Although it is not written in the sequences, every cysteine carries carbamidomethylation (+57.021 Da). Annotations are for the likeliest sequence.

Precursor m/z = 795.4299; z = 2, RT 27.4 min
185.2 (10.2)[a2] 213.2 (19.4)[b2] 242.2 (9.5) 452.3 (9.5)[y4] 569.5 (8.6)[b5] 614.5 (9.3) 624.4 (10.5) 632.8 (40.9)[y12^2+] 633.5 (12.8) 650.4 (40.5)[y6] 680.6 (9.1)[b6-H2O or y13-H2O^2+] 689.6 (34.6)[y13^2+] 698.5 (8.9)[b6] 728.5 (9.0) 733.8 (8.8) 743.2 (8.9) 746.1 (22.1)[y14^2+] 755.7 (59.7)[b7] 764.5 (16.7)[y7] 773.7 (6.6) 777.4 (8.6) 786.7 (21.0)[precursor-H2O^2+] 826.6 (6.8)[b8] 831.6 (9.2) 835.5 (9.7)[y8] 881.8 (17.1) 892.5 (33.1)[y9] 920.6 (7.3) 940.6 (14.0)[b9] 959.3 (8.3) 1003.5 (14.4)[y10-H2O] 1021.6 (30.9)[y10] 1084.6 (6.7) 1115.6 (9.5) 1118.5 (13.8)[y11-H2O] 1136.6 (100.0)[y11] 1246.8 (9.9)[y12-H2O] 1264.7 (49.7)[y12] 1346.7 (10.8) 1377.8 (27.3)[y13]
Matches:
1) VLLKDEGANPTGTFK: 99%
Modifications: none | Elemental formula: C71H116N18O23 | Calculated monoisotopic mass: 1588.8461 Da | Matched intensity: 80%

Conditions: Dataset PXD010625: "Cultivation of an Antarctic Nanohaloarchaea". The digest was prepared with trypsin. Instrument used: Orbitrap Fusion Lumos. Low-resolution MS/MS; allow 0.5 m/z on fragment masses.